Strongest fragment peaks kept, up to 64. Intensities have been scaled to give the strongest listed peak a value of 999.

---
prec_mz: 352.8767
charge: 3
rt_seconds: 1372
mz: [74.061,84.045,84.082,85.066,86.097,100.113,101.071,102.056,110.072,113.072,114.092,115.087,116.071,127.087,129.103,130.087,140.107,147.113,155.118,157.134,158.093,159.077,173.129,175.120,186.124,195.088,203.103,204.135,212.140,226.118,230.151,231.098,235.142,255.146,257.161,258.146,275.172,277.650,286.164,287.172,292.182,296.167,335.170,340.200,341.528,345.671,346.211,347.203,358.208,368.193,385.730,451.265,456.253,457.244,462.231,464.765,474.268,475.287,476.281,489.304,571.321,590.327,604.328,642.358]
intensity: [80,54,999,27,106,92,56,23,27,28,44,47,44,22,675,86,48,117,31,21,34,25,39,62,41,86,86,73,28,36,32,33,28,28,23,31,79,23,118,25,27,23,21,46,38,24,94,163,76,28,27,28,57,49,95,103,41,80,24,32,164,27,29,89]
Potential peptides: {"KGTKAPQAAGK": "99%"}
Modified residues: none
Calculated monoisotopic mass: 1055.6087 Da
Error: -0.4 ppm
Explained intensity: 69%
Backbone bonds with an ion: 10 of 10
Protein: Obg-like ATPase 1 (OLA1, Q9NTK5)
Protein positions: 323-333
Observed mass: 1055.608 Da
Fragment matches: 147.113 [y1 +K], 74.061 [y1(2+)], 204.135 [y2 +G], 275.172 [y3 +A], 346.211 [y4 +A], 474.268 [y5 +Q], 571.321 [y6 +P], 286.164 [y6(2+)], 642.358 [y7 +A], 385.730 [y8(2+) +K], 464.765 [y10(2+) +GT], 186.124 [b2 +KG], 287.172 [b3 +T], 292.182 [b6(2+) +KAP], 129.103 [y1-H2O], 130.087 [y1-NH3], 257.161 [y3-H2O], 258.146 [y3-NH3], 457.244 [y5-NH3], 277.650 [y6-NH3(2+)], 456.253 [y10-NH3(2+)], 235.142 [b5-NH3(2+)], 347.203 [p-NH3(3+)], 358.208 [internal-GTKA], 368.193 [internal-APQA], 84.045 [Q-NH3 immonium], 84.082 [K-NH3 immonium], 101.071 [Q immonium]

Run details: Species: Homo sapiens. Total extracts run on SDS-PAGE; histone and SNAP-H3.3 bands excised, propionylated, trypsin digested, C8 StageTip cleaned; C18 nanoLC 50-min gradient, Q Exactive HF DDA top10. Recorded for this sample: strain: U2OS; material: cells (histone gel bands from total extract). The peptides result from digestion with trypsin. Measured on Q Exactive HF (HCD).